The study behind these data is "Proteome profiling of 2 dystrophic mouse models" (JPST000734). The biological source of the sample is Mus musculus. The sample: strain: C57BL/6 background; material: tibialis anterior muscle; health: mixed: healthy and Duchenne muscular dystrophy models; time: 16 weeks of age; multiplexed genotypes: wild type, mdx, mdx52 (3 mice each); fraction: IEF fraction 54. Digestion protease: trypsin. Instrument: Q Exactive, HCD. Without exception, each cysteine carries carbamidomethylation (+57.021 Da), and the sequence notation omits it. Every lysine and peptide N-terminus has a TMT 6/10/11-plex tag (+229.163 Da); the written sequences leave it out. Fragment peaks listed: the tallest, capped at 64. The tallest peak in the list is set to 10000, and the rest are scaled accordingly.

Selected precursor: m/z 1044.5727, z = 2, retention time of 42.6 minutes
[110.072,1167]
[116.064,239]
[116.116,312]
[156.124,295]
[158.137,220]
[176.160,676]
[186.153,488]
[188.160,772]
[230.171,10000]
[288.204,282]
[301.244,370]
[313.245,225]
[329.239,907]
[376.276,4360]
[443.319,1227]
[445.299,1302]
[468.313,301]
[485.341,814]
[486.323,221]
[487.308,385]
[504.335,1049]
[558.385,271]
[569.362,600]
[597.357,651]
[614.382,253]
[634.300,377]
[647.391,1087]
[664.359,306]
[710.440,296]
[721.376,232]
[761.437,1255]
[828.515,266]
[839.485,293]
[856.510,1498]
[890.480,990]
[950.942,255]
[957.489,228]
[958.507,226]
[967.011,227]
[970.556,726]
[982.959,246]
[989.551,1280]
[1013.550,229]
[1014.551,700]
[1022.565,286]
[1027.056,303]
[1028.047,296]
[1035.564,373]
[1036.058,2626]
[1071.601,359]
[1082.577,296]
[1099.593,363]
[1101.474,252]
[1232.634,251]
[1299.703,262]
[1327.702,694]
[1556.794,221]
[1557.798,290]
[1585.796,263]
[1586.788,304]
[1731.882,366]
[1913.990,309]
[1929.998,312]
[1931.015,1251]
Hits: {"VRELENEVENE[Methyl]QK": "90%"}
Calculated mass: 2087.1264 Da; Error: +2.1 ppm; Matched intensity: 69%; Bond coverage: 11 of 12; Protein match: Myosin-4 (Myh4, Q5SX39)
Labelled peaks: whole tag (230.17), y1 (376.28), p-NH3++ (1036.06), b5 (856.51), y6 (989.55), y4 (761.44), y3 (647.39), y2 (504.34), y5 (890.48), b1 (329.24), b2 (485.34), b6 (970.56), b9 (1327.70), b3-NH3 (597.36), y2-NH3 (487.31), p-H2O++ (1035.56), a1 (301.24), b7 (1099.59), a7 (1071.60), b9++ (664.36), y11-NH3 (1586.79), b2-NH3 (468.31), b7-NH3 (1082.58), b4-NH3 (710.44), b5-NH3 (839.49), a5 (828.52), y11-H2O (1585.80), b3 (614.38), y8 (1232.63), b10++ (721.38), y2-H2O (486.32)